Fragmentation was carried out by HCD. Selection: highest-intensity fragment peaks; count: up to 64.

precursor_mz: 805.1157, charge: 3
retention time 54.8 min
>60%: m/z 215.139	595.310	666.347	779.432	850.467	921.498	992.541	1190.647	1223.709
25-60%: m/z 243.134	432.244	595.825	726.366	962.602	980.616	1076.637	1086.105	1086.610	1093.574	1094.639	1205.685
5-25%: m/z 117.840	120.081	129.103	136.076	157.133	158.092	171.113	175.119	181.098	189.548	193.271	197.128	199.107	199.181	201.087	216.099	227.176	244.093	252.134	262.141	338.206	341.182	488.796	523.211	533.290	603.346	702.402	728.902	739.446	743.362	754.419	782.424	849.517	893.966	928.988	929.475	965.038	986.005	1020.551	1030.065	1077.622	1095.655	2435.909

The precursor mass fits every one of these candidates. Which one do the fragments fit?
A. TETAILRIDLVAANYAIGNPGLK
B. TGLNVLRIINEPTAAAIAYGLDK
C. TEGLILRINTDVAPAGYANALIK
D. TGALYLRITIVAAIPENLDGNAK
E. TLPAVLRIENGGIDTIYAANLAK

Choice B, TGLNVLRIINEPTAAAIAYGLDK. The matched b and y ions number 0 for A, 14 for B, 0 for C, 0 for D and 1 for E.

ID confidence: probable
Ion assignments:
262.14,y2+
432.24,y4+
595.31,y5+
666.35,y6+
779.43,y7+
850.47,y8+
921.50,y9+
992.54,y10+
1093.57,y11+
1190.65,y12+
595.83,y12++
965.04,y18++
980.62,b9+
1223.71,b11+
129.10,y1-H2O+
849.52,b8-H2O+
962.60,b9-H2O+
1205.69,b11-H2O+
603.35,b11-H2O++
702.40,b13-H2O++
171.11,internal GL
181.10,internal PT-H2O
199.11,internal PT
199.18,internal II-CO
216.10,internal NE-CO
227.18,internal II
244.09,internal NE
341.18,internal PTAA
136.08,imm. Y